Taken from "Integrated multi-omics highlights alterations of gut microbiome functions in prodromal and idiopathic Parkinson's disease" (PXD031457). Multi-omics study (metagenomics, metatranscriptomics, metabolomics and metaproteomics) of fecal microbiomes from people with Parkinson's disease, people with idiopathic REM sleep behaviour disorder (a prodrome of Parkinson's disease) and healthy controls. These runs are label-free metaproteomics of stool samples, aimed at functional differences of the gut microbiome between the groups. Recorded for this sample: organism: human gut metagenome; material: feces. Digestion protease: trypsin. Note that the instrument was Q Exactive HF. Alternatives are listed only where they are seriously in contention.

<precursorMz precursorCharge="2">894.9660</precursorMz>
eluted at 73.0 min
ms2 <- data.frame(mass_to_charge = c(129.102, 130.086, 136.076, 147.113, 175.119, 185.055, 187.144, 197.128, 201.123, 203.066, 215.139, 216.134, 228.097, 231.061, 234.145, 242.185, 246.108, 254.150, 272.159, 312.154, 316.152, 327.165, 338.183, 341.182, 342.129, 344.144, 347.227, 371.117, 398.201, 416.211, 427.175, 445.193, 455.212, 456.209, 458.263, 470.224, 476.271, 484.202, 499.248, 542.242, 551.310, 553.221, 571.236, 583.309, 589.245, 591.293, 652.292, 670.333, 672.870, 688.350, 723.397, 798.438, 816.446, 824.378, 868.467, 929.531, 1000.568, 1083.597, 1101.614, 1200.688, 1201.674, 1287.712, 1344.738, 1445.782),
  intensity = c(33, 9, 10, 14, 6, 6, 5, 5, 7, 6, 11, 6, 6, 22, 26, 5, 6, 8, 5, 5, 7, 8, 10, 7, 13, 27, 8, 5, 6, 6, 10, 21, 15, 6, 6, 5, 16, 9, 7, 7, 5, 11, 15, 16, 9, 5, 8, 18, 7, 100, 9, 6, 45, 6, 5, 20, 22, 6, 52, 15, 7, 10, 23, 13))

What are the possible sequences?
N(deam)DLTGSVTAIKPDELSK (98%)

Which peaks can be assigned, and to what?
ion	m/z
y1+	147.113
y2+	234.145
y3+	347.227
y4+	476.271
y5+	591.293
y6+	688.350
y7+	816.446
y8+	929.531
y9+	1000.568
y10+	1101.614
y10++	551.310
y11+	1200.688
y12+	1287.712
y13+	1344.738
y13++	672.870
y14+	1445.782
y14++	723.397
b2+	231.061
b3+	344.144
b4+	445.193
b6+	589.245
y1-H2O+	129.102
y1-NH3+	130.086
y2-H2O+	216.134
y4-H2O+	458.263
y6-H2O+	670.333
y7-H2O+	798.438
y10-H2O+	1083.597
b5-H2O+	484.202
b6-H2O+	571.236
a2+	203.066
a3+	316.152
LT-CO internal	187.144
LT-H2O internal	197.128
VT internal	201.123
LT internal	215.139
TGS-H2O internal	228.097
IK internal	242.185
TGS internal	246.108
LTG-H2O internal	254.150
LTG internal	272.159
KPD internal	341.182
PDE internal	342.129
PDEL internal	455.212
KPDE internal	470.224
PDELS internal	542.242

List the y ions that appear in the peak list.
y1, y2, y3, y4, y5, y6, y7, y8, y9, y10, y11, y12, y13 and y14.